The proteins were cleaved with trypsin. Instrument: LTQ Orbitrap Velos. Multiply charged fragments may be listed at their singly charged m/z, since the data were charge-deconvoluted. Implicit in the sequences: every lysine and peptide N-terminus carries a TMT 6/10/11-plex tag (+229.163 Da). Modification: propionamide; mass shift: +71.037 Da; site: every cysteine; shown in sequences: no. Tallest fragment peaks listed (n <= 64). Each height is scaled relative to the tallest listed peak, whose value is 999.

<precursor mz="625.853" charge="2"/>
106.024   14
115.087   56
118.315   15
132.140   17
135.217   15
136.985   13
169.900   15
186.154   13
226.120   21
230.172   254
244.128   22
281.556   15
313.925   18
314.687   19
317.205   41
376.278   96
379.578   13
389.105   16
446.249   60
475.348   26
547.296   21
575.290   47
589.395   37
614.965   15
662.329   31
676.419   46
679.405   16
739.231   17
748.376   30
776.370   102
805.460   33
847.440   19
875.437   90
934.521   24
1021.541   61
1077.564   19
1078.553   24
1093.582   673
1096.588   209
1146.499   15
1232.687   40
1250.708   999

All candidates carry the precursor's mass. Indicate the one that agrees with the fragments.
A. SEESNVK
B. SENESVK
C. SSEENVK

Select A (SEESNVK).

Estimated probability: 99%
What each peak is: cleaved tag = 230.17, b1 = 317.21, y1 = 376.28, b2 = 446.25, y2 = 475.35, a3 = 547.30, b3 = 575.29, y3 = 589.40, b4 = 662.33, y4 = 676.42, a5 = 748.38, b5 = 776.37, y5 = 805.46, a6 = 847.44, b6 = 875.44, y6 = 934.52, prec = 1250.71